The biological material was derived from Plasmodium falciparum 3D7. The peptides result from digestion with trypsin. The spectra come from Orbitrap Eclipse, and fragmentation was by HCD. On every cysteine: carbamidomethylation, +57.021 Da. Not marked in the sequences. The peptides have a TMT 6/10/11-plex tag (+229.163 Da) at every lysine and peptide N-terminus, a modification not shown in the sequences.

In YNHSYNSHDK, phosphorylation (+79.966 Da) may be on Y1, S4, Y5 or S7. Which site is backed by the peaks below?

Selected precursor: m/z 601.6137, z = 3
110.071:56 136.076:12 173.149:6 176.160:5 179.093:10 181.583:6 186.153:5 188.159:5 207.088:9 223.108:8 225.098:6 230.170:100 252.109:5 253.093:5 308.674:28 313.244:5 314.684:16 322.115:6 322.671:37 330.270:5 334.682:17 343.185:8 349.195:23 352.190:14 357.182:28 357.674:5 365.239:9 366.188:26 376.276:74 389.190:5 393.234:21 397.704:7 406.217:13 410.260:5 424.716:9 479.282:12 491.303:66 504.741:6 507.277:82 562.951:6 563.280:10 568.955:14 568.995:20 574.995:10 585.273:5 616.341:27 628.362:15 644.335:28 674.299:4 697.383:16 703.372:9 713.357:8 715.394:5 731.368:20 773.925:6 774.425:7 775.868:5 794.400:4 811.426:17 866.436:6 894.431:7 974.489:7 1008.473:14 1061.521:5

On the basis of b6(2+) at 504.741, b5 at 894.431 and b6 at 1008.473, the site that fits is S7, not Y5. Supporting ion data: b4(2+) at 366.188, b4 at 731.368 and b6 at 1008.473. Fit: S7, not S4. The assignment to S7 agrees with b3(2+) at 322.671, b2 at 507.277 and b3 at 644.335, while the assignment to Y1 does not. Localized to S7: YNHSYNS[Phospho]HDK.

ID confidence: 0.99
Peak annotations:
* 230.170 = whole tag
* 507.277 = b2
* 376.276 = y1
* 491.303 = y2
* 110.071 = imm H
* 322.671 = b3(2+)
* 357.182 = b4-H2O(2+)
* 644.335 = b3
* 616.341 = a3
* 366.188 = b4(2+)
* 349.195 = y4-H3PO4(2+)
* 393.234 = b1
* 731.368 = b4
* 811.426 = y5-H3PO4
* 697.383 = y4-H3PO4
* 314.684 = y3(2+)
* 628.362 = y3
* 568.955 = precursor-H3PO4(3+)
* 1008.473 = b6
* 406.217 = y5-H3PO4(2+)
* 136.076 = imm Y
* 479.282 = a2
* 703.372 = a4
* 365.239 = a1
* 207.088 = internal HS-H2O
* 713.357 = b4-H2O
* 974.489 = y6-H3PO4
* 894.431 = b5
* 504.741 = b6(2+)
* 225.098 = internal HS
* 866.436 = a5
* 1061.521 = y7-H3PO4
* 252.109 = internal NH
* 253.093 = internal HD
* 357.674 = b4-NH3(2+)